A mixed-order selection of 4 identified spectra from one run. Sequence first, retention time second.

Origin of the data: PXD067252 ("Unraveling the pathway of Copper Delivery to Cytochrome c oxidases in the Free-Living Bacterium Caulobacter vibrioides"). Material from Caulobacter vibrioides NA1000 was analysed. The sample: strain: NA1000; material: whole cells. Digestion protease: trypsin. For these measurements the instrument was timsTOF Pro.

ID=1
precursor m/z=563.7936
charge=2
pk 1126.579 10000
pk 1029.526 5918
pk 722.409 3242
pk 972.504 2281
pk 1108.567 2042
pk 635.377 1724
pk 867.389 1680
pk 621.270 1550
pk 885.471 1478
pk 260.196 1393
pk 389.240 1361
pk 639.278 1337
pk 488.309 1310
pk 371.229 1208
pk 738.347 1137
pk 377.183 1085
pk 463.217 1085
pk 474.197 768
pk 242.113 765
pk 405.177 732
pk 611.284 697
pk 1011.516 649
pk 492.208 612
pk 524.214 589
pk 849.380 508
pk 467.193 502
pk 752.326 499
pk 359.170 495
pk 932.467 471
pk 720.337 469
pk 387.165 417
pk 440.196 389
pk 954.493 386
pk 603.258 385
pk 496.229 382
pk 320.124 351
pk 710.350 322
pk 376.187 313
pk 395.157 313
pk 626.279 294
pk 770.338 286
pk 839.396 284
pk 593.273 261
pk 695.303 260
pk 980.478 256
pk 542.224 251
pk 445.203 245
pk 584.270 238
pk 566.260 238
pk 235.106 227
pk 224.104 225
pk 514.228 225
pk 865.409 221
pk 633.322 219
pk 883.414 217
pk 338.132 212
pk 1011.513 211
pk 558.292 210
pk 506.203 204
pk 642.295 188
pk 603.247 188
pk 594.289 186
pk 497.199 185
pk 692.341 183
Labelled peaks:
m/z 224.104: b3-H2O
m/z 235.106: int. SF
m/z 242.113: b3
m/z 260.196: y2
m/z 320.124: int. SYS-H2O
m/z 338.132: int. SYS
m/z 371.229: y3-H2O
m/z 376.187: int. FVE
m/z 377.183: a4
m/z 387.165: b4-H2O
m/z 389.240: y3
m/z 395.157: int. GSYS
m/z 405.177: b4
m/z 463.217: int. SFVE
m/z 474.197: b5-H2O
m/z 488.309: y4
m/z 492.208: b5
m/z 611.284: a6
m/z 621.270: b6-H2O
m/z 635.377: y5
m/z 639.278: b6
m/z 710.350: a7
m/z 720.337: b7-H2O
m/z 722.409: y6
m/z 738.347: b7
m/z 839.396: a8
m/z 849.380: b8-H2O
m/z 867.389: b8
m/z 885.471: y7
m/z 954.493: y8-H2O
m/z 972.504: y8
m/z 980.478: b9
m/z 1011.513: y9-H2O
m/z 1029.526: y9
m/z 1126.579: prec
Plausible peptides:
#1 PGSYSFVELK: very strong
RT (min): 38.7

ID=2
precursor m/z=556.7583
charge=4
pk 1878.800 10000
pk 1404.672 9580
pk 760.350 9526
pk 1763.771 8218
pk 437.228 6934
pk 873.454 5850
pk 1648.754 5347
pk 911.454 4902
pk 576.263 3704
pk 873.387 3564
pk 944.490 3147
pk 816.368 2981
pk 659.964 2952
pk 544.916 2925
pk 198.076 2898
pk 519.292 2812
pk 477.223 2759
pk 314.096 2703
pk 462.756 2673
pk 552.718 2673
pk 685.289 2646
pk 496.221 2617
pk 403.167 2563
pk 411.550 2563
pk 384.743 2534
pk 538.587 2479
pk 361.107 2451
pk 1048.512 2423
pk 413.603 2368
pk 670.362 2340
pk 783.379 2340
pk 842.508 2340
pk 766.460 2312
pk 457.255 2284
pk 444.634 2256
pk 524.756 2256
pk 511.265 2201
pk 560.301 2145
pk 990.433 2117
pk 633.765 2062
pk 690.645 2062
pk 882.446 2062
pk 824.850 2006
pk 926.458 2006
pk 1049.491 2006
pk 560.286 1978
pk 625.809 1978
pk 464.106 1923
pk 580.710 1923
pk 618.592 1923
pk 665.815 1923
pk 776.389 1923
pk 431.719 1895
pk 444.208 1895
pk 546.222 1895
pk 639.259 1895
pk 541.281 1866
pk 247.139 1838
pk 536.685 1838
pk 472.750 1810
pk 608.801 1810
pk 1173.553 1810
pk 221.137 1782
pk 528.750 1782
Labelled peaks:
m/z 411.550: y11 3+
m/z 524.756: y9 2+
m/z 560.286: y10 2+
m/z 576.263: b5
m/z 659.964: y18 3+
m/z 665.815: y12-NH3 2+
m/z 760.350: y14 2+
m/z 816.368: y15-NH3 2+
m/z 873.387: y16-H2O 2+
m/z 911.454: y8
m/z 1048.512: y9
m/z 1404.672: y13
m/z 1648.754: y15
m/z 1763.771: y16
m/z 1878.800: y17
Plausible peptides:
#1 FVVDDEN[Deamidated]GDLAHKDESFASK: strong
RT (min): 29.0

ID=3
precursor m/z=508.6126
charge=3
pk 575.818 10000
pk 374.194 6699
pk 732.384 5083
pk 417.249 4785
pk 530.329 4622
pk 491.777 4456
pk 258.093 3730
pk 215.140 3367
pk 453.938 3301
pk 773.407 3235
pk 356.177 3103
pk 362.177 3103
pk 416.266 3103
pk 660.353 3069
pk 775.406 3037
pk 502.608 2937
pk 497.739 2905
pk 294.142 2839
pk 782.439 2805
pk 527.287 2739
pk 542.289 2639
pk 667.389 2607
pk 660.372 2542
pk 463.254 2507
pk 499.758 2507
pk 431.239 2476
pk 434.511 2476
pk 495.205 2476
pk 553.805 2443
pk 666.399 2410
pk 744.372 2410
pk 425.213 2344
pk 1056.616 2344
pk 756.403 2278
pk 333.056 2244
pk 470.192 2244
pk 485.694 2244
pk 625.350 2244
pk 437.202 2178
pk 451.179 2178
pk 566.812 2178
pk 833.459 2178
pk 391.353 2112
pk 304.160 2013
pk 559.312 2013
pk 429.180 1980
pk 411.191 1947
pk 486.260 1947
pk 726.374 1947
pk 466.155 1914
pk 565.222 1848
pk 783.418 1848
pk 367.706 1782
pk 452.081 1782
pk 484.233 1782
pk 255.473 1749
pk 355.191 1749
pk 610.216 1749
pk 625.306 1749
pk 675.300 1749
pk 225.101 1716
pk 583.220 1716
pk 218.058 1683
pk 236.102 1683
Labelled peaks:
m/z 304.160: y2
m/z 356.177: b3-H2O
m/z 374.194: b3
m/z 417.249: y3
m/z 491.777: y8 2+
m/z 497.739: b9 2+
m/z 502.608: prec-H2O 3+
m/z 527.287: y9 2+
m/z 530.329: y4
m/z 542.289: b5
m/z 566.812: y10-H2O 2+
m/z 575.818: y10 2+
m/z 625.350: y11 2+
m/z 667.389: y5
Plausible peptides:
#1 HHVPATVDHIIQ[Deamidated]R: strong
RT (min): 24.8

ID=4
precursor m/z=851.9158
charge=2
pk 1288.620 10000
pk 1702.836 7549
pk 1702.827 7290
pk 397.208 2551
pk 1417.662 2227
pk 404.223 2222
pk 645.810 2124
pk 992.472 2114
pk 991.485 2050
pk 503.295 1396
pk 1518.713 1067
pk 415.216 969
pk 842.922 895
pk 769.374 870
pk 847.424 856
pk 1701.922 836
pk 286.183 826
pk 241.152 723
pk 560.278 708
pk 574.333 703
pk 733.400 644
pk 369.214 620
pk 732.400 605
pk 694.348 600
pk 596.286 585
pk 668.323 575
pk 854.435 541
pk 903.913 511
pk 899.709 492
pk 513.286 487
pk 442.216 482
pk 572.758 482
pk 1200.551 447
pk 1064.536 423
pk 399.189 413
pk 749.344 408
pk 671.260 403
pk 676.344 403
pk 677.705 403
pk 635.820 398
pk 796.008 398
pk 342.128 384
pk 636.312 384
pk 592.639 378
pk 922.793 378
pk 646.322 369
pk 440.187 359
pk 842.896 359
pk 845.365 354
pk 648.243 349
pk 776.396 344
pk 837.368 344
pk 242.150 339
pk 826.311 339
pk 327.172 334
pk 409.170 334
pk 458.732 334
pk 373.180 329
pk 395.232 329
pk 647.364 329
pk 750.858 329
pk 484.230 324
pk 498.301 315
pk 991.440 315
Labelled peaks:
m/z 242.150: int. AAV
m/z 397.208: b4-H2O
m/z 404.223: y3
m/z 415.216: b4
m/z 458.732: y9-H2O 2+
m/z 503.295: y4
m/z 574.333: y5
m/z 596.286: y12 2+
m/z 694.348: b7-H2O
m/z 732.400: y7
m/z 750.858: y15-H2O 2+
m/z 769.374: b8
m/z 842.922: prec-H2O 2+
m/z 847.424: y8
m/z 991.485: y10
m/z 1200.551: b13
m/z 1288.620: y13
m/z 1417.662: y14
m/z 1518.713: y15
m/z 1702.827: prec
Plausible peptides:
#1 ALTEPEAGSDSAAVQTR: very strong
RT (min): 23.3